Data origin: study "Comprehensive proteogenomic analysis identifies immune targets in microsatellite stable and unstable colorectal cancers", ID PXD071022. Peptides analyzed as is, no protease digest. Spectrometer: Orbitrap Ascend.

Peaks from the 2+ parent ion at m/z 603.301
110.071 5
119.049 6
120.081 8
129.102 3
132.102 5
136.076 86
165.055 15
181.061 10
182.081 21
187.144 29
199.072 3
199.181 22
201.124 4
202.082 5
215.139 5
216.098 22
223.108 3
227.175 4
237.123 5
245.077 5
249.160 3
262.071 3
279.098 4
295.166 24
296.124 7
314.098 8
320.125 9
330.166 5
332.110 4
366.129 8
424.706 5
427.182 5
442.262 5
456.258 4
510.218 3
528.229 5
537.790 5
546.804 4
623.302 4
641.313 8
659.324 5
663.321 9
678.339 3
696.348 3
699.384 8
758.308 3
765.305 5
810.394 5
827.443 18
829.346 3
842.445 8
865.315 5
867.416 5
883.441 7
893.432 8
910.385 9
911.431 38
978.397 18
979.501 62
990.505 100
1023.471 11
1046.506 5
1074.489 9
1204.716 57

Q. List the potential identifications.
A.
* SQYQRFTYL | 99%

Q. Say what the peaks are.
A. 132.102 [y1], 295.166 [y2], 699.384 [y5], 827.443 [y6], 990.505 [y7], 216.098 [b2], 663.321 [b5], 810.394 [b6], 911.431 [b7], 199.072 [b2-NH3], 893.432 [b7-H2O], 883.441 [a7], 120.081 [imm F], 136.076 [imm Y]

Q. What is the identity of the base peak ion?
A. What appears at m/z 990.505 is y7, namely the last 7 residues (YQRFTYL), charge 1+.

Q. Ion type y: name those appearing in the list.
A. y1, y2, y5, y6 and y7.

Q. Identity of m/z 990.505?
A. The signal at m/z 990.505 is annotated y7: the last 7 residues (YQRFTYL), charge 1+.

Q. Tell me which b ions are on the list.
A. b2, b5, b6 and b7.